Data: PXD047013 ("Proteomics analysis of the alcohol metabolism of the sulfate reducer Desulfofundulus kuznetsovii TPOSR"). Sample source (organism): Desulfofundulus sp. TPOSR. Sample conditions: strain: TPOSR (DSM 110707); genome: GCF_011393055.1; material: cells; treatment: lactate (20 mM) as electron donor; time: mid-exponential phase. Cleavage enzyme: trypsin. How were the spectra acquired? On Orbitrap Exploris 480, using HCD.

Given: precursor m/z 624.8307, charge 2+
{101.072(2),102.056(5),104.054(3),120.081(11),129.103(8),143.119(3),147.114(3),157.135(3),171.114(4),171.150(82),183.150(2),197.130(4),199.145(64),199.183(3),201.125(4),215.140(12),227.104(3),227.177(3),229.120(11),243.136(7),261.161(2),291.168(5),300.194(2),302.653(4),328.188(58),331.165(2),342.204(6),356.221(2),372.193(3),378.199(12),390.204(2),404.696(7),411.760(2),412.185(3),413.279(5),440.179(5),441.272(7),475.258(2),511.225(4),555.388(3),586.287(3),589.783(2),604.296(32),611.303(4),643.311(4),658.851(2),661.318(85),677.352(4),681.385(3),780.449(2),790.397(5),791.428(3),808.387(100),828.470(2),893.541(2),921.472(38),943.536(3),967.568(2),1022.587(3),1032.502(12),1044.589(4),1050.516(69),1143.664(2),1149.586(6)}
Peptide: VVEIFGPESSGK (prob. 99%)
Modifications: none
Theoretical neutral mass: 1247.6398 Da
Precursor mass error: +5.7 ppm
Bond coverage: 9 of 11
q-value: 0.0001
Neutral mass: 1247.647 Da
What each peak is: y8+ at 808.387, y7+ at 661.318, a2+ at 171.150, y10+ at 1050.516, b2+ at 199.145, b3+ at 328.188, y9+ at 921.472, y6+ at 604.296, y4+ at 378.199, y10-H2O+ at 1032.502, EI-CO internal at 215.140, immonium F at 120.081, VE internal at 229.120, y1-H2O+ at 129.103, EI internal at 243.136, b4+ at 441.272, y8++ at 404.696, VEI internal at 342.204, y11+ at 1149.586, y3+ at 291.168, a4+ at 413.279, immonium E at 102.056, y7-H2O+ at 643.311, VE-CO internal at 201.125, y6++ at 302.653, y1+ at 147.114, y6-H2O+ at 586.287, EIF-H2O internal at 372.193, PE internal at 227.104, y7++ at 331.165, a3+ at 300.194, EIF internal at 390.204, IF internal at 261.161